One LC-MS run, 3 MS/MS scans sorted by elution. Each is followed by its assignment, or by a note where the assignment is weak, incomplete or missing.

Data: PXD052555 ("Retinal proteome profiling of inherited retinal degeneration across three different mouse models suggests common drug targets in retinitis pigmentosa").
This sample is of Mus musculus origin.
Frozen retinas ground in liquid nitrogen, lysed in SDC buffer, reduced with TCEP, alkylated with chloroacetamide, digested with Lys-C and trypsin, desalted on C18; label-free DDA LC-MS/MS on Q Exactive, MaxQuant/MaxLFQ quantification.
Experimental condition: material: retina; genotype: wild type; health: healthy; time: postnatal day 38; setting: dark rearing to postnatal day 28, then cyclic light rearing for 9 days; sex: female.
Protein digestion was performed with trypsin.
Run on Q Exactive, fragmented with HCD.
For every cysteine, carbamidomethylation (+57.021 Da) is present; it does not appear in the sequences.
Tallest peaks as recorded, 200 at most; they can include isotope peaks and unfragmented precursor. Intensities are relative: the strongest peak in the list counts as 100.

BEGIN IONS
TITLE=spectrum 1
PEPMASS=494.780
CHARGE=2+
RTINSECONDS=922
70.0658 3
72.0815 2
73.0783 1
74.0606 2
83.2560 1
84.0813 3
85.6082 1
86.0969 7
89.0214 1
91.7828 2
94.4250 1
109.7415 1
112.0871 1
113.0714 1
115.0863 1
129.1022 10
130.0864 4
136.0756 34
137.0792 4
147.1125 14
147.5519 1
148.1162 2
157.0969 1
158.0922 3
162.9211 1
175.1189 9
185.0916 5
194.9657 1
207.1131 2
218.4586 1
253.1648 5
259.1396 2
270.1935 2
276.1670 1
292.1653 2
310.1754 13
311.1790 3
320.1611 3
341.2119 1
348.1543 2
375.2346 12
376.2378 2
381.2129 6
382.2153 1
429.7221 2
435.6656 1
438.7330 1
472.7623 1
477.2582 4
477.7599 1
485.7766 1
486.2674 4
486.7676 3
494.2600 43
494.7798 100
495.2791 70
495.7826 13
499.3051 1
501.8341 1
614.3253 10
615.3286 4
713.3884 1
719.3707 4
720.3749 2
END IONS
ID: LRGTADVTR (0.99)
Peak identities:
72.0815 → imm. V
74.0606 → imm. T
86.0969 → imm. L/I
112.0871 → imm. R-NH3
158.0922 → y1-NH3+
175.1189 → y1+
253.1648 → b2-NH3+
259.1396 → y2-NH3+
270.1935 → b2+
276.1670 → y2+
375.2346 → y3+
376.2378 → y3+ isotope
429.7221 → y8-NH3++
485.7766 → parent-H2O++
486.2674 → parent-NH3++
486.7676 → parent-NH3++ isotope
494.7798 → parent++
495.2791 → parent++ isotope
495.7826 → parent++ 2nd isotope
499.3051 → b5+
614.3253 → b6+
615.3286 → b6+ isotope
713.3884 → b7+
719.3707 → y7+
720.3749 → y7+ isotope

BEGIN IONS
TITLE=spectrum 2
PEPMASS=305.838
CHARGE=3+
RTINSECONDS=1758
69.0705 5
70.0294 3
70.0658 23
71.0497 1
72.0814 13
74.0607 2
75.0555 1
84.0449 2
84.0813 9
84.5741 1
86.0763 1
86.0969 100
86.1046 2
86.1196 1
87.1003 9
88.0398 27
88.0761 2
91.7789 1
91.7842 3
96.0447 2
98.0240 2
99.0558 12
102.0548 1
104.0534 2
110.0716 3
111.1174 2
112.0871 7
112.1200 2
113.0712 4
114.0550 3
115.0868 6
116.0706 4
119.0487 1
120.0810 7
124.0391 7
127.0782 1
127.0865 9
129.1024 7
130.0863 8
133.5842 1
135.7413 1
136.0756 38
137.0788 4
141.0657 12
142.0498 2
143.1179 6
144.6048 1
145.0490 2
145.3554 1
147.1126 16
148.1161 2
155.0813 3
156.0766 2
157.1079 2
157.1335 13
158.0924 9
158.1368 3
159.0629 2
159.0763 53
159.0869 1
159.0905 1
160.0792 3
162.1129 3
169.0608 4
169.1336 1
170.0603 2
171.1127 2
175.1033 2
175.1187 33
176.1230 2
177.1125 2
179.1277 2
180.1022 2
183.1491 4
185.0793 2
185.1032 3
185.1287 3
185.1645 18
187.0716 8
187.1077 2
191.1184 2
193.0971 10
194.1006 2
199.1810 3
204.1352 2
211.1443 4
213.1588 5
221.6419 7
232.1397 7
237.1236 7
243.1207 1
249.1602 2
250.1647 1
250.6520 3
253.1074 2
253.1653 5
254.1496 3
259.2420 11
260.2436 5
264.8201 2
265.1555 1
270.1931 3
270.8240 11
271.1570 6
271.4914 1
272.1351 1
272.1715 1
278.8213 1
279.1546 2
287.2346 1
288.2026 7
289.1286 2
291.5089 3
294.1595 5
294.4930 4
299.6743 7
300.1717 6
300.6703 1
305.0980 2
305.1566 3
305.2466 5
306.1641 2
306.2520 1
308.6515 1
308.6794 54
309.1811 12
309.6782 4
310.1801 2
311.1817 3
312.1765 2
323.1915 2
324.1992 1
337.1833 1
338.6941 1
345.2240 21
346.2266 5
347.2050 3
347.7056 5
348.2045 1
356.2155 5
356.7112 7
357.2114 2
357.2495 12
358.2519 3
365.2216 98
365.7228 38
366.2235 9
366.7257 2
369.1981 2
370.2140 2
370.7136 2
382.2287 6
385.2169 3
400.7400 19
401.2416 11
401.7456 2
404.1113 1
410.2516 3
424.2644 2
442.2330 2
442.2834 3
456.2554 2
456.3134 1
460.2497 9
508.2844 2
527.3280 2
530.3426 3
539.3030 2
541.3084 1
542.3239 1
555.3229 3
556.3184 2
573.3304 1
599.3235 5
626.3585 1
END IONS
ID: DAIRDGLR (0.70); alternatively DALRDGLR (0.30)
Leucine and isoleucine cannot be told apart here.
Peak identities (first sequence):
86.0969 → imm. L/I
87.1003 → imm. L/I isotope
88.0398 → a1+
112.0871 → imm. R-NH3
143.1179 → internal-GL-CO
144.6048 → y2++
157.1079 → y1-H2O+
157.1335 → internal-AI-CO
158.0924 → y1-NH3+
158.1368 → internal-AI-CO isotope
159.0763 → a2+
160.0792 → a2+ isotope
169.0608 → b2-H2O+
171.1127 → internal-GL
175.1187 → y1+
176.1230 → y1+ isotope
185.1287 → internal-AI
187.0716 → b2+
270.1931 → y2-H2O+
272.1351 → internal-RD
288.2026 → y2+
299.6743 → y5-H2O++
308.6794 → y5++
309.1811 → y5++ isotope
345.2240 → y3+
346.2266 → y3+ isotope
356.2155 → y6-H2O++
356.7112 → y6-NH3++
357.2114 → y6-NH3++ isotope
365.2216 → y6++
365.7228 → y6++ isotope
366.2235 → y6++ 2nd isotope
366.7257 → y6++ 3rd isotope
385.2169 → internal-IRD
400.7400 → y7++
401.2416 → y7++ isotope
401.7456 → y7++ 2nd isotope
456.2554 → b4+
460.2497 → y4+
599.3235 → y5-NH3+

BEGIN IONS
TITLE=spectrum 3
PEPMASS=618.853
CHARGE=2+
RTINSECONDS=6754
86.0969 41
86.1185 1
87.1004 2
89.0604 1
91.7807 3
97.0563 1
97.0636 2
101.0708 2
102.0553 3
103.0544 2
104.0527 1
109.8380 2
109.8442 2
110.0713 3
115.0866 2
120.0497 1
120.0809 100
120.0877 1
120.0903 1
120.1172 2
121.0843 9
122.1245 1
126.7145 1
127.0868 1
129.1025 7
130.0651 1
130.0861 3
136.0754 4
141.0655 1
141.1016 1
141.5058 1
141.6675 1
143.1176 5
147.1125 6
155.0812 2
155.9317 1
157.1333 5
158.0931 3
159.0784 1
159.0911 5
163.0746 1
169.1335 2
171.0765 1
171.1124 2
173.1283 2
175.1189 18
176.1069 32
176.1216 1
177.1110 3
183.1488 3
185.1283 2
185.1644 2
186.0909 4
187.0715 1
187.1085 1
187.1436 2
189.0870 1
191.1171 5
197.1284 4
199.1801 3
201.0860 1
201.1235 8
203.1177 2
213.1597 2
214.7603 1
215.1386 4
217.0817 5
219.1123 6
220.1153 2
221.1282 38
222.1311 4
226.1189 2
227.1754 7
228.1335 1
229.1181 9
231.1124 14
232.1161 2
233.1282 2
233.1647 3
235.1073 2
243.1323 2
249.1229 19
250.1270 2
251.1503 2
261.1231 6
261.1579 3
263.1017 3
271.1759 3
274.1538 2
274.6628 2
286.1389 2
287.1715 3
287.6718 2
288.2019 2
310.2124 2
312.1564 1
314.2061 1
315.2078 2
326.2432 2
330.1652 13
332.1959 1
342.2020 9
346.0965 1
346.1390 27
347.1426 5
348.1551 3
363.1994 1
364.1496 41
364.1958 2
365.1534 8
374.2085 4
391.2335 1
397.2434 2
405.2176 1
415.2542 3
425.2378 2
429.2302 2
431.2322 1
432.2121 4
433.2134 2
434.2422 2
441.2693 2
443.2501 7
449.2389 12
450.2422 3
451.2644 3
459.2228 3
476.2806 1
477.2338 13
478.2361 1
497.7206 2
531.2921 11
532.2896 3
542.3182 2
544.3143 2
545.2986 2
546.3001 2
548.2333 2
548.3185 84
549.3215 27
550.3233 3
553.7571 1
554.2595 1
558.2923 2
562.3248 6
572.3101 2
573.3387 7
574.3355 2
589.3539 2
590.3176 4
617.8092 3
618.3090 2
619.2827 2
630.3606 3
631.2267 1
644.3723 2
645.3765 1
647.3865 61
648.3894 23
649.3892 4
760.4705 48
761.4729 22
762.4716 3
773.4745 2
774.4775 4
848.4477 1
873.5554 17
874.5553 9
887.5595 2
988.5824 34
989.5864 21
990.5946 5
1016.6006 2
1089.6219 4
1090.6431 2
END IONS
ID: FTDLLVPYLR (0.99)
Peak identities:
86.0969 → imm. L/I
87.1004 → imm. L/I isotope
120.0809 → imm. F
136.0754 → imm. Y
158.0931 → y1-NH3+
169.1335 → internal-VP-CO
175.1189 → y1+
176.1216 → y1+ isotope
185.1644 → internal-LV-CO
189.0870 → internal-TD-CO
197.1284 → internal-VP
199.1801 → internal-LL-CO
201.1235 → internal-DL-CO
213.1597 → internal-LV
217.0817 → internal-TD
221.1282 → a2+
222.1311 → a2+ isotope
227.1754 → internal-LL
229.1181 → internal-DL
231.1124 → b2-H2O+
232.1161 → b2-H2O+ isotope
233.1282 → internal-PY-CO
249.1229 → b2+
250.1270 → b2+ isotope
261.1231 → internal-PY
271.1759 → y2-NH3+
288.2019 → y2+
310.2124 → internal-LVP
312.1564 → internal-TDL-H2O
326.2432 → internal-LLV
330.1652 → internal-TDL
342.2020 → internal-DLL
346.1390 → b3-H2O+
347.1426 → b3-H2O+ isotope
364.1496 → b3+
365.1534 → b3+ isotope
374.2085 → internal-PYL
434.2422 → y3-NH3+
441.2693 → internal-DLLV
443.2501 → internal-TDLL
449.2389 → a4+
450.2422 → a4+ isotope
451.2644 → y3+
459.2228 → b4-H2O+
477.2338 → b4+
478.2361 → b4+ isotope
531.2921 → y4-NH3+
548.3185 → y4+
549.3215 → y4+ isotope
550.3233 → y4+ 2nd isotope
562.3248 → a5+
572.3101 → b5-H2O+
590.3176 → b5+
630.3606 → y5-NH3+
647.3865 → y5+
648.3894 → y5+ isotope
649.3892 → y5+ 2nd isotope
760.4705 → y6+
761.4729 → y6+ isotope
762.4716 → y6+ 2nd isotope
873.5554 → y7+
874.5553 → y7+ isotope
988.5824 → y8+
989.5864 → y8+ isotope
990.5946 → y8+ 2nd isotope
1089.6219 → y9+